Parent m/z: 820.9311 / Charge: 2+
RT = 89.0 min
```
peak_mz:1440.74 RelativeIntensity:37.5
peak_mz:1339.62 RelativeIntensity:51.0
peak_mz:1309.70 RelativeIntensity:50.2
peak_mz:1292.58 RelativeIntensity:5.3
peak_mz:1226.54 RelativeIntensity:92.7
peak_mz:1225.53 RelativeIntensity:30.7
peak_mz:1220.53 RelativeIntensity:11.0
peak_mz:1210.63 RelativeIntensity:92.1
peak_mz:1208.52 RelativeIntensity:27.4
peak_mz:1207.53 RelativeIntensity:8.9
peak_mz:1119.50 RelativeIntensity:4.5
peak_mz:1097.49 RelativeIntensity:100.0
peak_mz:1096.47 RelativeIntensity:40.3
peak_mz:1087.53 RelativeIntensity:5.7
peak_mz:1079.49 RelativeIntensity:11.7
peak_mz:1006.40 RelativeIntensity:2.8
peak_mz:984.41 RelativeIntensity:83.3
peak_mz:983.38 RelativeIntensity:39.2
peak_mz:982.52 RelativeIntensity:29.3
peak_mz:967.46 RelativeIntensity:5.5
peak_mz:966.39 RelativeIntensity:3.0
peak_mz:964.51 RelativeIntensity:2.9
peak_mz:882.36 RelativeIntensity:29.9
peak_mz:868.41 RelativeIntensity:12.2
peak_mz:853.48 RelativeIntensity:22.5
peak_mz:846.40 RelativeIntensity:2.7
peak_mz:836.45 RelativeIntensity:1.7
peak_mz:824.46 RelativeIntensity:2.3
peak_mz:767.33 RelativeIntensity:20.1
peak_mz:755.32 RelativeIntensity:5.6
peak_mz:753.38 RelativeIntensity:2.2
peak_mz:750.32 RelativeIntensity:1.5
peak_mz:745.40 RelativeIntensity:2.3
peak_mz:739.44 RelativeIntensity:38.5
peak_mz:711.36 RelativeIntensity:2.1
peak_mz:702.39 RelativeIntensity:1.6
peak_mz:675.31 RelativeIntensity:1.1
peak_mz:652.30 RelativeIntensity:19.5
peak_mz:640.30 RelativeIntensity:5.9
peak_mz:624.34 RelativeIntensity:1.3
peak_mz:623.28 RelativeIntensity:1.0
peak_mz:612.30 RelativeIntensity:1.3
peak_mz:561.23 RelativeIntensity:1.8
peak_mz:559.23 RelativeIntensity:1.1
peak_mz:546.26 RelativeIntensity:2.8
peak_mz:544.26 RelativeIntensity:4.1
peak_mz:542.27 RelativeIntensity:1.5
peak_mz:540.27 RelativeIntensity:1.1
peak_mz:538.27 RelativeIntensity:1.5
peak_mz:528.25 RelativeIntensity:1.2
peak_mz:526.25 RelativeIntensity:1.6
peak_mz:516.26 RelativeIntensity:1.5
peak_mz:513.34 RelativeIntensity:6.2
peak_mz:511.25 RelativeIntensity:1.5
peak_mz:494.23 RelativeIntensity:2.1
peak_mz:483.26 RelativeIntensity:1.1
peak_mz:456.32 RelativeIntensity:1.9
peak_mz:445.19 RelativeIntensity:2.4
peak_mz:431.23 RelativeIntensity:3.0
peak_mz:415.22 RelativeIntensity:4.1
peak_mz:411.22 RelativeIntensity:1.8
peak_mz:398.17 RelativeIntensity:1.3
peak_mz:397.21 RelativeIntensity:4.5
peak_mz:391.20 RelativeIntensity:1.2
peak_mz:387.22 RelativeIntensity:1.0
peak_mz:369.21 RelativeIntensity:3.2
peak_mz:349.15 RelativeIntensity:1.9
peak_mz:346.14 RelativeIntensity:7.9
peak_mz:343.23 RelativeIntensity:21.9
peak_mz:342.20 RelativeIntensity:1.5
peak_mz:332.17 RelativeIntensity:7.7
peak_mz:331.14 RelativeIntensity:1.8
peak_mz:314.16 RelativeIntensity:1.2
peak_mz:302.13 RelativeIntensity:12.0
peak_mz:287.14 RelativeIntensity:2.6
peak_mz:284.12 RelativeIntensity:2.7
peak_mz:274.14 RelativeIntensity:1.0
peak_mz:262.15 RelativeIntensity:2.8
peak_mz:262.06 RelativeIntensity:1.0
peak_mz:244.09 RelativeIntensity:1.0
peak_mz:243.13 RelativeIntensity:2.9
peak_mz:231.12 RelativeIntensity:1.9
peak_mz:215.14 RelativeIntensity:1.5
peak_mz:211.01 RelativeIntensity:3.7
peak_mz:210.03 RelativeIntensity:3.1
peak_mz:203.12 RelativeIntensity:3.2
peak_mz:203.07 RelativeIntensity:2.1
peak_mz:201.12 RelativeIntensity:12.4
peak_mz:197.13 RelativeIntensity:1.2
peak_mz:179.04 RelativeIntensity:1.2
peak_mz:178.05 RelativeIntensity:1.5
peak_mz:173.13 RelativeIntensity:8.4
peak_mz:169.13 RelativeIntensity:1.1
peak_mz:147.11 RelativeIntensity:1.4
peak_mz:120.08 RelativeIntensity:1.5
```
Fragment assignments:
- y11, 1210.63
- y12, 1309.70
- y7, 739.44
- y13, 1440.74
- y9, 982.52
- y8, 853.48
- y3, 343.23
- b2, 201.12
- a2, 173.13
- internal MVN[+0.9840], 346.14
- b3, 332.17
- y5, 513.34
- internal PEGI, 397.21
- b4, 431.23
- y9-H2O, 964.51
- b5, 546.26
- internal PEG, 284.12
- y4, 456.32
- y8-NH3, 836.45
- y1, 147.11
- internal NPEG, 398.17
- b5-H2O, 528.25
- b3-H2O, 314.16
- y9-NH3 2+, 483.26
Suggested sequence: TVMVN[+0.9840]IENPEGIPVK
Confidence: 0.99
Modifications: deamidation on N5
Chemical formula: C72H121N17O24S
Mass error: -0.9 ppm
Explained intensity: 33%
From protein: Complement C3 (C3, P01024)
Species: Homo sapiens
Measured neutral mass: 1639.848 Da
Stretches of unproven order: T1-V2, P9-E10, P13-V14

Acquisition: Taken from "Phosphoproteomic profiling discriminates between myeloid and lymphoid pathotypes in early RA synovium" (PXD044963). The sample was taken from Homo sapiens. The sample: material: synovial tissue biopsy; clinical group: rheumatoid arthritis, myeloid pathotype; treatment: none (treatment-naive); extract: total proteome. Enzyme: trypsin. Spectra from Q Exactive.